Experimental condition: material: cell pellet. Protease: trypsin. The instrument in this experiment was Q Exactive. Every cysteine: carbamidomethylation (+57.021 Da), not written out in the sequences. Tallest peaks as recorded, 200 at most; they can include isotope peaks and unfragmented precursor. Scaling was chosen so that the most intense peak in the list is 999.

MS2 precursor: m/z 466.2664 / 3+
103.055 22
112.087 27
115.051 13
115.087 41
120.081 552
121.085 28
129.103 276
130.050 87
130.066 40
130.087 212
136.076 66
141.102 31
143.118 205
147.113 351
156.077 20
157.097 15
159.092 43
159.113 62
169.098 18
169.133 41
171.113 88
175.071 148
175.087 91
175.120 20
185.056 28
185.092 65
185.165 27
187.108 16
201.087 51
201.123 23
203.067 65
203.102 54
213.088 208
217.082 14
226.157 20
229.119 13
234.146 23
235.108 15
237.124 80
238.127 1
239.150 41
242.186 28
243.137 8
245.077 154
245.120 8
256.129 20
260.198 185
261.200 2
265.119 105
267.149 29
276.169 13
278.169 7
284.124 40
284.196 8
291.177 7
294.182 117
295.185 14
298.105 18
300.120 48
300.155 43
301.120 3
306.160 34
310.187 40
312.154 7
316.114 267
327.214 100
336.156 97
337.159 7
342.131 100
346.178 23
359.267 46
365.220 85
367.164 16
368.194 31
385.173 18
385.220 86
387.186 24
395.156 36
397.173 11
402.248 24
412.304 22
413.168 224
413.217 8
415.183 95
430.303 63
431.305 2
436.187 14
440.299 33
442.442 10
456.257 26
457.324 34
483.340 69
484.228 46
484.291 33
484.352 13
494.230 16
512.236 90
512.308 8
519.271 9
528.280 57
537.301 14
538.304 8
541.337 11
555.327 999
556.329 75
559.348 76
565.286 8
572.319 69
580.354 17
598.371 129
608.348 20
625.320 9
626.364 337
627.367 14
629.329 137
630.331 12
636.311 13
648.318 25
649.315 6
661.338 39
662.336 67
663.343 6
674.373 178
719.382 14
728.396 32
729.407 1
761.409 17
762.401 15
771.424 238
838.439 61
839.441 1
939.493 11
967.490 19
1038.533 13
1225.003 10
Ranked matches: {"AVRLDAPDEAVIK": "high, 99%"}
Calculated monoisotopic mass: 1395.7722 Da; Error: +3.7 ppm; Share of listed intensity explained: 56%; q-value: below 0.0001; Protein: CoA-transferase subunit beta (gctB, A0A0B7GUQ3); Neutral mass: 1395.777 Da; Residues whose order the peaks leave open: A1-V2
Fragment ions:
| m/z | ion |
|---|---|
| 555.33 | b5 |
| 147.11 | y1 |
| 626.36 | b6 |
| 129.10 | y1-H2O |
| 316.11 | internal DEA |
| 771.42 | y7 |
| 413.17 | internal APDE |
| 130.09 | y1-NH3 |
| 143.12 | a2 |
| 260.20 | y2 |
| 674.37 | y6 |
| 598.37 | a6 |
| 342.13 | internal PDE |
| 327.21 | b3 |
| 415.18 | internal DEAV |
| 512.24 | internal PDEAV |
| 171.11 | b2 |
| 385.22 | internal RLD |
| 559.35 | y5 |
| 556.33 | b5 M+1 |
| 430.30 | y4 |
| 838.44 | b8 |
| 359.27 | y3 |
| 300.16 | internal LDA |
| 284.12 | internal DAP |
| 310.19 | b3-NH3 |
| 484.29 | internal VRLD |
| 440.30 | b4 |
| 242.19 | y2-H2O |
| 112.09 | immonium R-NH3 |
| 456.26 | internal RLDA |
| 412.30 | a4 |
| 608.35 | b6-H2O |
| 967.49 | b9 |
| 298.11 | internal DEA-H2O |
| 627.37 | b6 M+1 |
| 1038.53 | b10 |
| 939.49 | a9 |
| 541.34 | y5-H2O |
| 625.32 | internal PDEAVI |
| 284.20 | internal AVI |
| 278.17 | b5^2 |
| 431.31 | y4 M+1 |
| 261.20 | y2 M+1 |
| 839.44 | b8 M+1 |
Likely co-fragmented peptide: DSVTYAFK [z=2] - b2 203.07, y2 294.18, y3 365.22, y4 528.28, y5 629.33, y6 728.40